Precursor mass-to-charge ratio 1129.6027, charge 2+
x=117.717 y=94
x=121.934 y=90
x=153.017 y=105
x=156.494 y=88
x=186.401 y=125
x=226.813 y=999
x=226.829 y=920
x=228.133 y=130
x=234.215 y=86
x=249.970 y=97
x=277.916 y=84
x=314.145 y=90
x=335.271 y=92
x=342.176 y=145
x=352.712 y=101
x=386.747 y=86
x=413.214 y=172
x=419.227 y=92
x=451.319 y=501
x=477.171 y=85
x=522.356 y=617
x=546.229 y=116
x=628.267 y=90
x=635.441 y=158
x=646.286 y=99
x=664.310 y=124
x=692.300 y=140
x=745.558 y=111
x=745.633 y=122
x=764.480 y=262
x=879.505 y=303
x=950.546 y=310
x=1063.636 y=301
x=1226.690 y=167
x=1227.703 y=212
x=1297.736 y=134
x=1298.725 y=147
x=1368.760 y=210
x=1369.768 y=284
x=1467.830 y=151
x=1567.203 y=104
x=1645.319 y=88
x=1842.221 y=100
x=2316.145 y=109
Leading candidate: VQNASYQVAAYLADEIAK[TMTpro]
Certainty: 99%
Modified residues: a TMTpro tag on K18; Formula: C95[13C]7H161N23[15N]2O32; Calculated monoisotopic mass: 2257.1915 Da; Matched intensity: 50%; Bonds covered: 14 of 17; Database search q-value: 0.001; Precursor neutral mass: 2257.191 Da
Interpreted peaks:
m/z 228.13: b(2)
m/z 314.15: internal QNA
m/z 342.18: b(3)
m/z 413.21: b(4)
m/z 419.23: internal AAYL
m/z 451.32: y(1)
m/z 522.36: y(2)
m/z 635.44: y(3)
m/z 646.29: b(6)-NH3
m/z 764.48: y(4)
m/z 879.51: y(5)
m/z 950.55: y(6)
m/z 1063.64: y(7)
m/z 1226.69: y(8)
m/z 1227.70: y(8) 13C
m/z 1297.74: y(9)
m/z 1368.76: y(10)
m/z 1369.77: y(10) 13C
m/z 1467.83: y(11)

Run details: The proteins were cleaved with trypsin. Which instrument? Orbitrap Fusion Lumos.